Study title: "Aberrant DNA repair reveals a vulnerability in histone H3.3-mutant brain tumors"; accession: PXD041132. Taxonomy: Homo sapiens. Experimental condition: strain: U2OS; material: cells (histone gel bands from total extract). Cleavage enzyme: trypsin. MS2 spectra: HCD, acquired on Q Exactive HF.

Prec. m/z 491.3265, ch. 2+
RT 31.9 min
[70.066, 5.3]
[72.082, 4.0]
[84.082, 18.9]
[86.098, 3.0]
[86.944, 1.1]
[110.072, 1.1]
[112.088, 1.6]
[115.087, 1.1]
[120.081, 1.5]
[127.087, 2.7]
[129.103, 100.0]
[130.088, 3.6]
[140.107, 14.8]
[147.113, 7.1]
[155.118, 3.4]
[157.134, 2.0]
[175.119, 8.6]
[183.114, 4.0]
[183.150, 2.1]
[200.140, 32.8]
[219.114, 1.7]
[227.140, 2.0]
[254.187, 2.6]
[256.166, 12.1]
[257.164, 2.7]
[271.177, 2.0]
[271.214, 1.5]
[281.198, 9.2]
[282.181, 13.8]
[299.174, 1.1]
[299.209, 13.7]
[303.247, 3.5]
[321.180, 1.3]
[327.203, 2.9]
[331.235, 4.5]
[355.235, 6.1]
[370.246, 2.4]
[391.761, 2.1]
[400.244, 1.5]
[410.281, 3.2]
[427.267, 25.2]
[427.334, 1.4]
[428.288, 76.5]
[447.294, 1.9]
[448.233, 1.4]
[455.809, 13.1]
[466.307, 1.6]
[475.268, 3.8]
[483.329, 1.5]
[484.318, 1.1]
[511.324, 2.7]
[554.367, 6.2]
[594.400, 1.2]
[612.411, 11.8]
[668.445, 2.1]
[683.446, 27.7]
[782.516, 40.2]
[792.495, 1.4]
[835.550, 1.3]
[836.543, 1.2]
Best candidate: AKVAK[Propionyl]PK[Propionyl]K (probable)
Molecular formula: C46H84N12O11
Calculated mass: 980.6383 Da
Bond coverage: 7 of 7
From protein: Histone H1.2 (H1-2, P16403)
Residues: 177-184
Order taken from the database: none
Interpreted peaks:
mz,ion
70.07,P immonium
72.08,V immonium
84.08,K-NH3 immonium
129.10,y_1-H2O
130.09,y_1-NH3
147.11,y_1
183.11,b_2-NH3
200.14,b_2
256.17,AK[Propionyl] internal
271.21,a_3
281.20,b_3-H2O
282.18,b_3-NH3
299.21,b_3
331.24,y_2
355.24,VAK[Propionyl] internal
370.25,b_4
391.76,y_6^2
410.28,y_3-H2O
428.29,y_3
447.29,y_7-NH3^2
455.81,y_7^2
466.31,K[Propionyl]PK[Propionyl] internal
483.33,KVAK[Propionyl] internal
554.37,b_5
594.40,y_4-H2O
612.41,y_4
683.45,y_5
782.52,y_6
835.55,b_7